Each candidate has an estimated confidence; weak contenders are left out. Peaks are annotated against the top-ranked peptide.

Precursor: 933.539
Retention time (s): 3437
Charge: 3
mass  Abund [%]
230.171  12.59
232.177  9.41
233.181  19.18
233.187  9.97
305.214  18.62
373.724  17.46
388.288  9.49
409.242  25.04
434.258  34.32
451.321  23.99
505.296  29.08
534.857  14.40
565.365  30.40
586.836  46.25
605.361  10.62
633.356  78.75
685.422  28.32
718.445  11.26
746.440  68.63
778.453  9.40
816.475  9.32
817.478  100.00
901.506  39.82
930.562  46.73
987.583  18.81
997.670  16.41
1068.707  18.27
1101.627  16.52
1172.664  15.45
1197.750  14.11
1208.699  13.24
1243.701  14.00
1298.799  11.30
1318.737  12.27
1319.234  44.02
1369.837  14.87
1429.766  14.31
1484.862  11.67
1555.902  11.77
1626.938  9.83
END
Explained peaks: y1 +K[+304.2071] = 451.321, y2 +N = 565.365, y3 +K[+304.2071] = 997.670, y4 +A = 1068.707, y4^2+ = 534.857, y5 +E = 1197.750, y6 +T = 1298.799, y7 +A = 1369.837, y7^2+ = 685.422, y8 +D = 1484.862, y9 +A = 1555.902, y9^2+ = 778.453, y10 +A = 1626.938, b1 +[+304.2071]-E = 434.258, b2 +A = 505.296, b3 +Q = 633.356, b4 +L = 746.440, b5 +A = 817.478, b6 +L = 930.562, b7 +G = 987.583, b8 +N = 1101.627, b9 +A = 1172.664, b10 +A = 1243.701, b12 +AD = 1429.766, a3 = 605.361, a4 = 718.445, cleaved tag = 305.214
Peptide matches: {"[+304.2071]-EAQLALGNAAADATEAK[+304.2071]NK[+304.2071]": 0.99}
Modified residues: a TMTpro tag on the N-terminus, a TMTpro tag on K17 and a TMTpro tag on K19; Formula: C102[13C]21H207N27[15N]6O39; Calculated monoisotopic mass: 2797.5756 Da; Explained intensity: 72%; Bond coverage: 18 of 18; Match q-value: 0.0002; Protein match: Laminin subunit gamma-1 (Lamc1, P02468); Residues: 1405-1423; Species: Mus musculus; Neutral mass: 2797.595 Da; Residues whose order the peaks leave open: none

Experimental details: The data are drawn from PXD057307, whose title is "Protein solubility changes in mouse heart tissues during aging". Sample source (organism): Mus musculus. Experimental condition: material: heart tissue; fraction: 40. Proteins were cut into peptides with trypsin. Instrument: Q Exactive HF; fragmentation: HCD.